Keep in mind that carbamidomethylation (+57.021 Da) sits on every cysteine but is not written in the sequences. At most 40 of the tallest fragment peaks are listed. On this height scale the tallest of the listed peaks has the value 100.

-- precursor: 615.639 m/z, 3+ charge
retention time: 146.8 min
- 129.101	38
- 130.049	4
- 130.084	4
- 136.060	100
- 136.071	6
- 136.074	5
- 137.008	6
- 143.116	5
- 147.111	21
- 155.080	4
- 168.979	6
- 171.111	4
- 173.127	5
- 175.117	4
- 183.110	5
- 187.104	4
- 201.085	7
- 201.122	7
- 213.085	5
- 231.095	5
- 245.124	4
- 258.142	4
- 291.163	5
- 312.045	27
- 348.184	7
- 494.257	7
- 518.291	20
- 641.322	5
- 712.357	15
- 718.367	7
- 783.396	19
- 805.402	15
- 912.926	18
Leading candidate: FPPGLEAAEQSAEGLGSGK
P(correct): 99%
PTMs: none
Elemental formula: C80H125N21O29
Monoisotopic mass: 1843.8952 Da
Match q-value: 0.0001
Observed mass: 1843.895 Da
Order not shown by the fragments: F1-P2, P3-E6, E9-Q10, A12-E13, G14-L15, S17-G18
Explained peaks:
- 129.101	38 [y1-H2O]
- 130.049	4 [unassigned]
- 130.084	4 [y1-NH3]
- 136.060	100 [unassigned]
- 136.071	6 [unassigned]
- 136.074	5 [unassigned]
- 137.008	6 [unassigned]
- 143.116	5 [unassigned]
- 147.111	21 [y1]
- 155.080	4 [unassigned]
- 168.979	6 [unassigned]
- 171.111	4 [unassigned]
- 173.127	5 [unassigned]
- 175.117	4 [unassigned]
- 183.110	5 [unassigned]
- 187.104	4 [y2-NH3]
- 201.085	7 [unassigned]
- 201.122	7 [unassigned]
- 213.085	5 [unassigned]
- 231.095	5 [unassigned]
- 245.124	4 [b2]
- 258.142	4 [internal LGS]
- 291.163	5 [y3]
- 312.045	27 [unassigned]
- 348.184	7 [y4]
- 494.257	7 [internal PPGLE]
- 518.291	20 [y6]
- 641.322	5 [b6]
- 712.357	15 [b7]
- 718.367	7 [y8]
- 783.396	19 [b8]
- 805.402	15 [y9]
- 912.926	18 [unassigned]

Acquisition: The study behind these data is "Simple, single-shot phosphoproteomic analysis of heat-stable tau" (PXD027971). Organisms in this study: Macaca mulatta and Rattus norvegicus. Digest: trypsin. Spectra from Q Exactive.